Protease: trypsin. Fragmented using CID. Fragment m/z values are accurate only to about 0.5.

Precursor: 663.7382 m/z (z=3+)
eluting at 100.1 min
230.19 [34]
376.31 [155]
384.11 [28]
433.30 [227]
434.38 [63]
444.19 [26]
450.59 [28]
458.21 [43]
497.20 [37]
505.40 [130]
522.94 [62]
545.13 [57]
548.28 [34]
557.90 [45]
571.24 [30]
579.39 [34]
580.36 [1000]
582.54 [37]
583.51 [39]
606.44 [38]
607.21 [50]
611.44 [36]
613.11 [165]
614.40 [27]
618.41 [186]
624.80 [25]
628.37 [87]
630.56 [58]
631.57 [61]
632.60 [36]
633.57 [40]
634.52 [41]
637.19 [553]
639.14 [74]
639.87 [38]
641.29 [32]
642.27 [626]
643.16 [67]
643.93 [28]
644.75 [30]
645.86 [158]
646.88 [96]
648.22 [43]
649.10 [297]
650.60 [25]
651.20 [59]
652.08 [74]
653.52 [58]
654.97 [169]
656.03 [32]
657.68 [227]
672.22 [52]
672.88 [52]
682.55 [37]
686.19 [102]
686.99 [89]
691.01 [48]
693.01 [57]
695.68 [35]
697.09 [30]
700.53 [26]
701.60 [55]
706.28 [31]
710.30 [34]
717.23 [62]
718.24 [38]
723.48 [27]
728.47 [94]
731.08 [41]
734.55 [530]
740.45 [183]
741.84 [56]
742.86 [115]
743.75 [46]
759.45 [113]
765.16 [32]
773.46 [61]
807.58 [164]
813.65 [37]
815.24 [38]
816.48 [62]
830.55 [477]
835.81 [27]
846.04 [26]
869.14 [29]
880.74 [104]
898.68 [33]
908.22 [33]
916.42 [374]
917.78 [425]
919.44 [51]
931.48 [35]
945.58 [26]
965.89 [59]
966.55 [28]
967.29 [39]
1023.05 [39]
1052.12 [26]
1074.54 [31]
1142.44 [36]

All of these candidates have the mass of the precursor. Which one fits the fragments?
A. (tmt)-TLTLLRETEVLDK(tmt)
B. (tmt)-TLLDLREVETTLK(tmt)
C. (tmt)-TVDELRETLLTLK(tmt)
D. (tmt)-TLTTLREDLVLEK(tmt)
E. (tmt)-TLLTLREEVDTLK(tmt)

Candidate D. Looking at matched b and y ions, we get 8 for A, 9 for B, 7 for C, 20 for D and 7 for E.

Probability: 0.99
Peak identities:
  376.31 y1
  505.40 y2
  580.36 b8²⁺
  618.41 y3
  637.19 b9²⁺
  657.68 p-H2O³⁺
  686.19 b10²⁺
  742.86 b11²⁺
  759.45 b5
  773.46 y11²⁺
  807.58 b12²⁺
  830.55 y5
  945.58 y6